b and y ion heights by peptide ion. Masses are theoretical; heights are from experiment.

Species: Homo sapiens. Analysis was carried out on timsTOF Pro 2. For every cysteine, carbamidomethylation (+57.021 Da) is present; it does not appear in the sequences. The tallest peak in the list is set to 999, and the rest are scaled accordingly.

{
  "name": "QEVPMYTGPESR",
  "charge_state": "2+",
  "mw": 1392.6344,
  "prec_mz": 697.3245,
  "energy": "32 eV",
  "x": [258.11,357.18,454.23,545.27,646.32,748.33,809.38,940.42,1037.47,1136.54,1265.58],
  "height": [355,274,233,269,492,269,477,345,999,127,193],
  "annotation": ["b2","b3","b4","y5","y6","b6","y7","y8","y9","y10","y11"]
}

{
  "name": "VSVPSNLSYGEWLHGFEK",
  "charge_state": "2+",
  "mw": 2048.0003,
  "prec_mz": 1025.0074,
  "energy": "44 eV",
  "x": [383.23,423.22,480.25,584.30,617.30,697.39,730.39,784.42,916.47,947.48,1102.53,1133.55,1265.59,1666.79],
  "height": [810,263,999,494,326,673,883,473,116,231,242,284,284,263],
  "annotation": ["b4","y3","y4","b6","y5","b7","y6","b8","y7","b9","y9","b11","y10","y14"]
}

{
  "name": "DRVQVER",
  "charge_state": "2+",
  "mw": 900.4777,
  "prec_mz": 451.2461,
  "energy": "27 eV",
  "x": [272.14,304.16,371.20,403.23,499.26,531.29,598.33,630.36,727.37],
  "height": [242,279,254,837,215,999,533,739,968],
  "annotation": ["b2","y2","b3","y3","b4","y4","b5","y5","b6"]
}

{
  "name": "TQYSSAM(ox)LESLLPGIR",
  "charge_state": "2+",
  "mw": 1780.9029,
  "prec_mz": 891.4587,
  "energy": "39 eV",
  "x": [230.11,393.18,442.28,480.21,555.36,567.24,638.28,668.45,755.48,785.31,884.52,898.40,997.60,1027.44,1114.47,1144.64,1215.68,1227.56,1302.71,1340.64,1389.74,1437.69,1552.80,1607.80],
  "height": [483,172,999,55,577,55,272,366,261,355,55,122,272,255,133,433,361,255,239,61,117,205,55,233],
  "annotation": ["b2","b3","y4","b4","y5","b5","b6","y6","y7","b7","y8","b8","y9","b9","b10","y10","y11","b11","y12","b12","y13","b13","y14","b15"]
}

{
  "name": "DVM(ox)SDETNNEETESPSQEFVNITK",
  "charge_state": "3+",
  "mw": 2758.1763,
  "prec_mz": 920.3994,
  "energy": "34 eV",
  "x": [362.14,449.17,475.29,574.36,581.81,625.32,689.85,693.24,721.42,740.37,794.29,850.47,908.33,978.53,1022.37,1033.98,1151.42,1156.01,1162.61,1199.53,1249.64,1273.05,1280.46,1378.68,1510.55],
  "height": [226,295,408,217,478,834,556,113,999,712,417,365,408,469,226,565,182,495,504,452,87,122,382,174,400],
  "annotation": ["b3","b4","y4","y5","y10²⁺","y11²⁺","y12²⁺","b6","y6","y13²⁺","b7","y7","b8","y8","b9","y18²⁺","b10","y20²⁺","y10","y21²⁺","y11","y22²⁺","b11","y12","b13"]
}

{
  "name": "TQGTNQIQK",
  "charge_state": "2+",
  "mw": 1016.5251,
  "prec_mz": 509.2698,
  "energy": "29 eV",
  "x": [230.11,275.17,287.14,388.26,502.23,516.31,630.28,630.36,731.40,743.37,788.43,871.43,916.48],
  "height": [141,235,80,184,117,92,49,77,94,35,999,102,17],
  "annotation": ["b2","y2","b3","y3","b5","y4","b6","y5","y6","b7","y7","b8","y8"]
}

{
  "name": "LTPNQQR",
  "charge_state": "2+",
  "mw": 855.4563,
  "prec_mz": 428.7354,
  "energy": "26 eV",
  "x": [215.14,303.18,431.24,545.28,642.33,743.38],
  "height": [66,24,119,508,999,115],
  "annotation": ["b2","y2","y3","y4","y5","y6"]
}

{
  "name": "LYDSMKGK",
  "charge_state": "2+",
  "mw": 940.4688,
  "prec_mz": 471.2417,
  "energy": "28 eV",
  "x": [277.15,332.23,392.18,463.27,550.30,610.25,665.33,828.39],
  "height": [541,427,354,463,723,177,999,427],
  "annotation": ["b2","y3","b3","y4","y5","b5","y6","y7"]
}

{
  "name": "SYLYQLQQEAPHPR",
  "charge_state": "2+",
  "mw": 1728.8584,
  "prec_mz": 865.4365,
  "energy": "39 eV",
  "x": [272.17,364.19,506.28,577.32,655.31,706.36,768.39,834.42,896.45,962.48,1024.51,1075.56,1153.55,1203.62,1224.59,1366.69],
  "height": [331,318,999,280,516,433,153,178,140,560,293,407,165,280,134,216],
  "annotation": ["y2","b3","y4","y5","b5","y6","b6","y7","b7","y8","b8","y9","b9","y10","b10","y11"]
}

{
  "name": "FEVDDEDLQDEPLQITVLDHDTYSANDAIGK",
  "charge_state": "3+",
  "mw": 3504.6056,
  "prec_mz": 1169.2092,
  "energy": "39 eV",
  "x": [376.19,703.81,735.28,775.39,850.31,860.41,963.39,1086.05,1091.45,1208.09],
  "height": [999,903,845,192,864,999,864,903,634,960],
  "annotation": ["b3","y13²⁺","b6","y8","b7","y16²⁺","b8","y20²⁺","b9","y22²⁺"]
}

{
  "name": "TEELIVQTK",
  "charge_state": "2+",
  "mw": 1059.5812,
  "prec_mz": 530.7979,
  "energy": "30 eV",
  "x": [231.10,248.16,360.14,376.22,473.22,475.29,586.31,588.37,685.38,701.46,813.44,830.50,959.54],
  "height": [325,89,410,141,254,670,192,697,97,529,52,999,145],
  "annotation": ["b2","y2","b3","y3","b4","y4","b5","y5","b6","y6","b7","y7","y8"]
}

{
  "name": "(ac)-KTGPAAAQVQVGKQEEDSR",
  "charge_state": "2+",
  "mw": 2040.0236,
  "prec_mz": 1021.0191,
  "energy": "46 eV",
  "x": [426.23,497.27,568.31,639.35,1402.69,1473.73,1544.77,1615.80],
  "height": [235,445,999,146,439,280,140,191],
  "annotation": ["b4","b5","b6","b7","y12","y13","y14","y15"]
}

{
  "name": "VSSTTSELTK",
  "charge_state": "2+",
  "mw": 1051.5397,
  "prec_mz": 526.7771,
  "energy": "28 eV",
  "x": [361.24,490.29,577.32,678.37,779.41,866.45,953.48],
  "height": [278,171,487,419,244,999,624],
  "annotation": ["y3","y4","y5","y6","y7","y8","y9"]
}

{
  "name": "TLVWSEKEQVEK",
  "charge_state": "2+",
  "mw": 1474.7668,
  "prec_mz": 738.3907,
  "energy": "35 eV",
  "x": [215.14,314.21,500.29,587.32,632.33,760.42,889.46,973.50,976.49,1101.56,1162.57,1200.63,1261.64,1329.67],
  "height": [692,791,574,999,702,425,346,257,613,267,317,603,228,277],
  "annotation": ["b2","b3","b4","b5","y5","y6","y7","b8","y8","b9","y9","b10","y10","b11"]
}